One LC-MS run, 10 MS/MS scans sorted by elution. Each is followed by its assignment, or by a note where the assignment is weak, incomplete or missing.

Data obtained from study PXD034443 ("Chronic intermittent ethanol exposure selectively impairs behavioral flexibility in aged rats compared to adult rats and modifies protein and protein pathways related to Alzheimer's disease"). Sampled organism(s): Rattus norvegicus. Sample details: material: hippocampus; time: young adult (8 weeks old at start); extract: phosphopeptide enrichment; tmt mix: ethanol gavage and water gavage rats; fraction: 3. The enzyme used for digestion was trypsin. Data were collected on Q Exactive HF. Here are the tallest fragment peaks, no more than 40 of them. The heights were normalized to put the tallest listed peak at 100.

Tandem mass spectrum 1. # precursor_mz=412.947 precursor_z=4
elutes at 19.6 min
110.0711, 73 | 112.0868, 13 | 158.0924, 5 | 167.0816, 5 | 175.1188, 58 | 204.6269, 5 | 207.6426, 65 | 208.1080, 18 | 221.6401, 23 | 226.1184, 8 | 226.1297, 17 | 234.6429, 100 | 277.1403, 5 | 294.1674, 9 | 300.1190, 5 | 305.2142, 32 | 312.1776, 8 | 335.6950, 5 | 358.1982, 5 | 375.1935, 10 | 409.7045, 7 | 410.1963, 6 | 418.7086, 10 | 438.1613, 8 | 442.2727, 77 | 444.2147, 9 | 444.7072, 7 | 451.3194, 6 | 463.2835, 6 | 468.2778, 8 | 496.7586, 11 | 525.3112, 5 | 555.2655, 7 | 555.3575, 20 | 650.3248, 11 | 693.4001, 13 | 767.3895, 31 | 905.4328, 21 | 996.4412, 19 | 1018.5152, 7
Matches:
#1 [TMTpro]-HLC[Carbamidomethyl]S[Phospho]PSDHRR | 0.90
#2 [TMTpro]-HLC[Carbamidomethyl]SPS[Phospho]DHRR | 0.05
Annotated peaks (top candidate): 110.0711 = imm(H), 112.0868 = imm(R-NH3), 158.0924 = y1-NH3, 175.1188 = y1, 221.6401 = b1²⁺, 226.1297 = y3-NH3²⁺, 234.6429 = y3²⁺, 294.1674 = internal-HR, 300.1190 = internal-PSD, 305.2142 = intact tag, 358.1982 = b3²⁺, 375.1935 = y6-H2O²⁺, 418.7086 = y7-H3PO4²⁺, 442.2727 = b1, 468.2778 = y3, 555.2655 = y9-H3PO4²⁺, 555.3575 = b2, 767.3895 = y6, 996.4412 = y8-H3PO4

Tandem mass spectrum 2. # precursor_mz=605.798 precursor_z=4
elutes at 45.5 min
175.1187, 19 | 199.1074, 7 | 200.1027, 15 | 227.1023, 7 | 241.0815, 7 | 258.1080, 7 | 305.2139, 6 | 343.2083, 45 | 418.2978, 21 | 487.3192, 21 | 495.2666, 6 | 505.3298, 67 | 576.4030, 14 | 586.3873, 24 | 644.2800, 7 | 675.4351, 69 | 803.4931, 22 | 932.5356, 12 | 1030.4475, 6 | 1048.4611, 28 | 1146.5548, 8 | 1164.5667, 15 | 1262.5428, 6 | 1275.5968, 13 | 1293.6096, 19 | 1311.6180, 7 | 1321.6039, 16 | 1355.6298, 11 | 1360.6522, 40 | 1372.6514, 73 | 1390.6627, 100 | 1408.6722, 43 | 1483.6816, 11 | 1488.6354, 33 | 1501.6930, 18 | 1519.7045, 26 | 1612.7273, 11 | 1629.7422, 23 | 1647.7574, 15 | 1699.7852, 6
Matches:
#1 [TMTpro]-LSVAQEPETC[Carbamidomethyl]RPHST[Phospho]PAR | 0.70
#2 [TMTpro]-LSVAQEPETC[Carbamidomethyl]RPHS[Phospho]TPAR | 0.25
Taxon: Rattus norvegicus
Annotated peaks (top candidate): 175.1187 = y1, 199.1074 = internal-EP-CO, 200.1027 = internal-AQ, 227.1023 = internal-EP, 258.1080 = internal-QE, 305.2139 = intact tag, 343.2083 = y3, 418.2978 = b1, 487.3192 = b2-H2O, 505.3298 = b2, 576.4030 = a3, 586.3873 = b3-H2O, 644.2800 = internal-PETC[Carbamidomethyl]R, 675.4351 = b4, 803.4931 = b5, 932.5356 = b6, 1164.5667 = y10-H3PO4, 1262.5428 = y10, 1293.6096 = y11-H3PO4, 1390.6627 = y12-H3PO4, 1488.6354 = y12, 1519.7045 = y13-H3PO4, 1647.7574 = y14-H3PO4

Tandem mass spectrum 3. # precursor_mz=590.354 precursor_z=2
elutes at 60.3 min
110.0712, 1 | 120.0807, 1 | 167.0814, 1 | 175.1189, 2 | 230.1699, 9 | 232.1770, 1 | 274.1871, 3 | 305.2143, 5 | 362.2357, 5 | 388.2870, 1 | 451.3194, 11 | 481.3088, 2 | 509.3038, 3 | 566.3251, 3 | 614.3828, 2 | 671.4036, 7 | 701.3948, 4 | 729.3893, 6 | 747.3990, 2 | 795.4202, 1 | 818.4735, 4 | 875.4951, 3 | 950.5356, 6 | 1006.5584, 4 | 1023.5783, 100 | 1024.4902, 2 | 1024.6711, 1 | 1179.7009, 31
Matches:
#1 [TMTpro]-GFPRRSR | 0.50
Annotated peaks: 120.0807 = imm(F), 175.1189 = y1, 305.2143 = intact tag, 362.2357 = b1, 481.3088 = a2, 509.3038 = b2, 671.4036 = y5, 818.4735 = y6, 1179.7009 = precursor

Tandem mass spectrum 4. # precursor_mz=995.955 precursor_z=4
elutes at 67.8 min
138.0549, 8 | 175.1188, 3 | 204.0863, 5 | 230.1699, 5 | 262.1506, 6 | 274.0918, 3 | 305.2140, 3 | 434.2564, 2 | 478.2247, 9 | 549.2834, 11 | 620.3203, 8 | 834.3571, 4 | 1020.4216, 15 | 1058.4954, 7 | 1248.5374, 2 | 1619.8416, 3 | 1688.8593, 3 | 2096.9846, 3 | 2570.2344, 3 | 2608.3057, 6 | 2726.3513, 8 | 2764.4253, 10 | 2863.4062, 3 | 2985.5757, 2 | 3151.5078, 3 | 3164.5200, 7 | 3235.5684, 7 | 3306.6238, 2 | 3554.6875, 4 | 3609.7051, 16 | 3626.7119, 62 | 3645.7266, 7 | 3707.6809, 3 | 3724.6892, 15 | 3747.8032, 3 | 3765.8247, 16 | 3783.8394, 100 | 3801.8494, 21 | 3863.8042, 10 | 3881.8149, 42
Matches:
#1 [TMTpro]-EDAPPEDK[TMTpro]ES[Phospho]ESEAK[TMTpro]LDGETAS[Phospho]DSESR | 0.55
#2 [TMTpro]-EDAPPEDK[TMTpro]ES[Phospho]ESEAK[TMTpro]LDGET[Phospho]ASDSESR | 0.25
#3 [TMTpro]-EDAPPEDK[TMTpro]ESES[Phospho]EAK[TMTpro]LDGETAS[Phospho]DSESR | 0.05
Taxon: Rattus norvegicus
Annotated peaks (top candidate): 175.1188 = y1, 262.1506 = y2, 305.2140 = intact tag, 434.2564 = b1, 478.2247 = y4, 549.2834 = b2, 620.3203 = b3, 834.3571 = y8-H3PO4, 1020.4216 = y10-H3PO4, 1058.4954 = b7, 1248.5374 = y12-H3PO4, 1619.8416 = b9, 1688.8593 = b10-H3PO4, 2096.9846 = y17-H3PO4, 2863.4062 = b17

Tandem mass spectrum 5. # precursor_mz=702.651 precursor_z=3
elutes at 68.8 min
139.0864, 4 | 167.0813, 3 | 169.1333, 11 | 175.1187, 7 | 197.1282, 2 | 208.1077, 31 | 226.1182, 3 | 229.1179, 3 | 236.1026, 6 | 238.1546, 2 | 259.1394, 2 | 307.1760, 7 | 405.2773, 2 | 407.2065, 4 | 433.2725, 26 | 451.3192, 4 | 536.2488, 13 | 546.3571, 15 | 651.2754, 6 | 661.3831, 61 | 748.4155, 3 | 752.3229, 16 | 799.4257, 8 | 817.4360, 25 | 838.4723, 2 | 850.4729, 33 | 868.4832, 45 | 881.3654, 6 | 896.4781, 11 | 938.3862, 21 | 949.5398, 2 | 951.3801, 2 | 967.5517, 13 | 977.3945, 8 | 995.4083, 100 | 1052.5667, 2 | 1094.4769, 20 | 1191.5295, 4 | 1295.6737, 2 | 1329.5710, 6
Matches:
#1 [TMTpro]-QIDSS[Phospho]PVGGETDEMTR | 0.98
Taxon: Rattus norvegicus
Annotated peaks: 169.1333 = internal-PV-CO, 175.1187 = y1, 197.1282 = internal-PV, 229.1179 = internal-ID, 259.1394 = y2-NH3, 405.2773 = a1, 407.2065 = y3, 433.2725 = b1, 536.2488 = y4, 546.3571 = b2, 651.2754 = y5, 661.3831 = b3, 748.4155 = b4, 752.3229 = y6, 817.4360 = b5-H3PO4, 881.3654 = y7, 938.3862 = y8, 977.3945 = y9-H2O, 995.4083 = y9, 1094.4769 = y10, 1191.5295 = y11

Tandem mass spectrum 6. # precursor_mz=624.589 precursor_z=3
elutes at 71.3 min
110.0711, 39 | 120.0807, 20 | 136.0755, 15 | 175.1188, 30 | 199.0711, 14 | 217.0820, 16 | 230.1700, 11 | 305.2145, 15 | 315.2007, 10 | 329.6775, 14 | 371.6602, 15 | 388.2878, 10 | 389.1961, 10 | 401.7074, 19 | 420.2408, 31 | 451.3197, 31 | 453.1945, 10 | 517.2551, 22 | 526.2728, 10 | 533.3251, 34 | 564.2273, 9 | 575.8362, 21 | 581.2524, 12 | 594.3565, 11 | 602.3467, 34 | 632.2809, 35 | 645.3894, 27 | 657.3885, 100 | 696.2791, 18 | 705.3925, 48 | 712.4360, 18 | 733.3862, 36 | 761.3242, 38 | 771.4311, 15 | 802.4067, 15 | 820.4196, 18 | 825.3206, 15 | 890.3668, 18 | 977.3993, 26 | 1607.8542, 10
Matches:
#1 [TMTpro]-DLS[Phospho]MSEEDQMM[Oxidation]R | 0.50
#2 [TMTpro]-DLS[Phospho]MSEEDQM[Oxidation]MR | 0.40
Annotated peaks (top candidate): 175.1188 = y1, 305.2145 = intact tag, 389.1961 = y3-CH4SO, 420.2408 = b1, 453.1945 = y3, 517.2551 = y4-CH4SO, 533.3251 = b2, 564.2273 = y4-NH3, 581.2524 = y4, 602.3467 = b3-H3PO4, 632.2809 = y5-CH4SO, 696.2791 = y5, 733.3862 = b4-H3PO4, 761.3242 = y6-CH4SO, 820.4196 = b5-H3PO4, 825.3206 = y6, 890.3668 = y7-CH4SO, 977.3993 = y8-CH4SO

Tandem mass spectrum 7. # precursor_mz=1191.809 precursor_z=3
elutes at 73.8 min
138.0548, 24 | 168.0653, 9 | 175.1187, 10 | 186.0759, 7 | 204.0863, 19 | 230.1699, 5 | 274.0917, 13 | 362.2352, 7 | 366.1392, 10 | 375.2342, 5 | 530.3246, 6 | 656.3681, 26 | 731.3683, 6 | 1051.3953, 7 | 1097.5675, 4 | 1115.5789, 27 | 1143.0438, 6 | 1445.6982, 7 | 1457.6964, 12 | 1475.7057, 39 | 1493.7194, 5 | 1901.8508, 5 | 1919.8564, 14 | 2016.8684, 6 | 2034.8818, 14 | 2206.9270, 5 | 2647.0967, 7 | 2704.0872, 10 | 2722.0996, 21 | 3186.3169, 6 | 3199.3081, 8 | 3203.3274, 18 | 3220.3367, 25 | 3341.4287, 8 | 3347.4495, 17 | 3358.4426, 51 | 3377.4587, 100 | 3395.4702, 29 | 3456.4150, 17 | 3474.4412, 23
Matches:
#1 [TMTpro]-GPAGS[Phospho]PC[Carbamidomethyl]EEGDDAEEDGTSDLRDEASS[Phospho]VTR | 0.60
#2 [TMTpro]-GPAGS[Phospho]PC[Carbamidomethyl]EEGDDAEEDGTSDLRDEAS[Phospho]SVTR | 0.25
Taxon: Rattus norvegicus
Annotated peaks (top candidate): 175.1187 = y1, 362.2352 = b1, 375.2342 = y3, 530.3246 = b3, 656.3681 = b5-H3PO4, 731.3683 = y7-H3PO4, 1115.5789 = y10-H3PO4, 1475.7057 = y14-H3PO4, 1919.8564 = y18-H3PO4, 2034.8818 = y19-H3PO4, 2206.9270 = y21-H3PO4, 2647.0967 = b23-H3PO4, 2722.0996 = y25-H3PO4

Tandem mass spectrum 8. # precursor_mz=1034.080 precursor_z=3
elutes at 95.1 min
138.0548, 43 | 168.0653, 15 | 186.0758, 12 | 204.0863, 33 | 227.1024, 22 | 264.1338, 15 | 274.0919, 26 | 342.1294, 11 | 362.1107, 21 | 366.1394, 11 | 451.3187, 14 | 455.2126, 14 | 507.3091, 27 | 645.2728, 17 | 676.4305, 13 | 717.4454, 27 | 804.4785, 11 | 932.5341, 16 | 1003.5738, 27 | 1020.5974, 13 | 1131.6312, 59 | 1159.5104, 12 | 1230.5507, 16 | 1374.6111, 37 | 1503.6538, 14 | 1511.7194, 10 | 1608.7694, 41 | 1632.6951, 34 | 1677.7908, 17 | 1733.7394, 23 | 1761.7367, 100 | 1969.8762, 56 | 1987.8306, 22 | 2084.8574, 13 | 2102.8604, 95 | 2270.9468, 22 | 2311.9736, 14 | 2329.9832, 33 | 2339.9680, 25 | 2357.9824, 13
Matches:
#1 [TMTpro]-DEEDRYFDEEEPEDVSS[Phospho]PELDGD | 0.50
#2 [TMTpro]-DEEDRYFDEEEPEDVS[Phospho]SPELDGD | 0.40
Taxon: Rattus norvegicus
Annotated peaks (top candidate): 342.1294 = internal-PED, 455.2126 = internal-PELD, 645.2728 = y6, 1374.6111 = b8, 1503.6538 = b9, 1632.6951 = b10, 1733.7394 = a11, 1761.7367 = b11, 1987.8306 = b13, 2084.8574 = b14-H2O, 2102.8604 = b14, 2270.9468 = b16-H2O, 2357.9824 = b17-H3PO4

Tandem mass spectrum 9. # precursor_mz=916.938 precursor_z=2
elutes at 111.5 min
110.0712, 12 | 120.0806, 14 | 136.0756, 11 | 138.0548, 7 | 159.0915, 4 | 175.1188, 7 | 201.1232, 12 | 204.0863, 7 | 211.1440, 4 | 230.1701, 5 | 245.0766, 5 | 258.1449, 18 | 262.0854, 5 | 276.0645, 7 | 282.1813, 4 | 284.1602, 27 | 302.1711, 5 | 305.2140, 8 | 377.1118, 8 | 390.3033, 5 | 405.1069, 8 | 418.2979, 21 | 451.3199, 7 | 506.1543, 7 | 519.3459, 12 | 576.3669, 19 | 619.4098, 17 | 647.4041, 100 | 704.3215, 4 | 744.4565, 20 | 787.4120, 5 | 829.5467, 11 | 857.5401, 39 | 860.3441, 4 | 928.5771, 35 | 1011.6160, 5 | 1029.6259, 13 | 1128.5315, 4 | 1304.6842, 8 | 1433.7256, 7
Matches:
#1 [TMTpro]-LTGAPLATC[Carbamidomethyl]DETS[Phospho]I | 0.80
#2 [TMTpro]-LTGAPLATC[Carbamidomethyl]DET[Phospho]SI | 0.20
Taxon: Rattus norvegicus
Annotated peaks (top candidate): 201.1232 = y2-H3PO4, 211.1440 = internal-PL, 245.0766 = internal-DE, 262.0854 = internal-TC[Carbamidomethyl], 276.0645 = internal-C[Carbamidomethyl]D, 282.1813 = internal-APL, 302.1711 = y3-H3PO4, 305.2140 = intact tag, 377.1118 = internal-TC[Carbamidomethyl]D, 390.3033 = a1, 405.1069 = internal-C[Carbamidomethyl]DE, 418.2979 = b1, 506.1543 = internal-TC[Carbamidomethyl]DE, 519.3459 = b2, 576.3669 = b3, 619.4098 = a4, 647.4041 = b4, 744.4565 = b5, 829.5467 = a6, 857.5401 = b6, 928.5771 = b7, 1011.6160 = b8-H2O, 1029.6259 = b8, 1304.6842 = b10, 1433.7256 = b11

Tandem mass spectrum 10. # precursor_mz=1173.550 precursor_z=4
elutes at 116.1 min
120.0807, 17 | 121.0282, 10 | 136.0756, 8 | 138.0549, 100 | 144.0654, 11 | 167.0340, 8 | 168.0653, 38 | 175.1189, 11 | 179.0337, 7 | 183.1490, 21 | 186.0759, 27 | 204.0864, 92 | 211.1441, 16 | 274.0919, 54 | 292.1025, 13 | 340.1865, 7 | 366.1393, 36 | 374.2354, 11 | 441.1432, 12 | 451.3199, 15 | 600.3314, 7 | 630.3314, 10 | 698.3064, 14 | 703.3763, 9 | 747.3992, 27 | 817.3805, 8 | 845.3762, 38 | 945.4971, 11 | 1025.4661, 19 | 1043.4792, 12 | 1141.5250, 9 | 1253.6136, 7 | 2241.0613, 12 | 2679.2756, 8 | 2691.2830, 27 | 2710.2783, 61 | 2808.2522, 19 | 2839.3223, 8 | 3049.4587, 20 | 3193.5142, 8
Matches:
#1 [TMTpro]-S[Phospho]PEFPTPLFSGPLEPVASDSVLSEGSPLTEPEESS[Phospho]PSRDR | 0.60
#2 [TMTpro]-S[Phospho]PEFPTPLFSGPLEPVASDSVLSEGSPLTEPEES[Phospho]SPSRDR | 0.20
Annotated peaks (top candidate): 120.0807 = imm(F), 175.1189 = y1, 340.1865 = internal-PLE, 600.3314 = b3-H3PO4, 630.3314 = y5, 698.3064 = b3, 747.3992 = b4-H3PO4, 817.3805 = a4, 845.3762 = b4, 945.4971 = b6-H3PO4, 1025.4661 = b6-H2O, 1043.4792 = b6, 1141.5250 = y10-H3PO4, 1253.6136 = b8, 2241.0613 = y21-H3PO4, 2710.2783 = y26-H3PO4, 2808.2522 = y26, 2839.3223 = y27-H3PO4, 3049.4587 = y29-H3PO4, 3193.5142 = y31-H3PO4